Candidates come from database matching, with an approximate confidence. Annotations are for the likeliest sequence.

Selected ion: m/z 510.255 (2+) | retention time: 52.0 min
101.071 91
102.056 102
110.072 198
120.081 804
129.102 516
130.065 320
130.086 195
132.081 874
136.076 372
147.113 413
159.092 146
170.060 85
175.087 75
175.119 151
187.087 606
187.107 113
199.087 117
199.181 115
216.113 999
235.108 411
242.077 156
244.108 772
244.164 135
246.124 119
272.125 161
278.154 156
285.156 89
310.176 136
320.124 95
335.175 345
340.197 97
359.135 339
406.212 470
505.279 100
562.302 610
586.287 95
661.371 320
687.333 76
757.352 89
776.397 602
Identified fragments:
y1 +K	147.113
y2 +M	278.154
y3 +G	335.175
y4 +A	406.212
y5 +V	505.279
y6 +G	562.302
y7 +V	661.371
y8 +D	776.397
b2 +GW	244.108
b3 +D	359.135
y1-18	129.102
y1-17	130.086
a2	216.113
int(DVG)	272.125
int(GVAG)	285.156
imm. W	159.092
Possible identities:
1. GWDVGVAGMK (confidence 0.99)
PTMs: none
Formula: C45H70N12O13S
Precursor neutral mass: 1018.495 Da

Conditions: The analysed material came from Drosophila melanogaster. The protein sample was treated with trypsin for digestion. Which instrument and fragmentation? Q Exactive and HCD.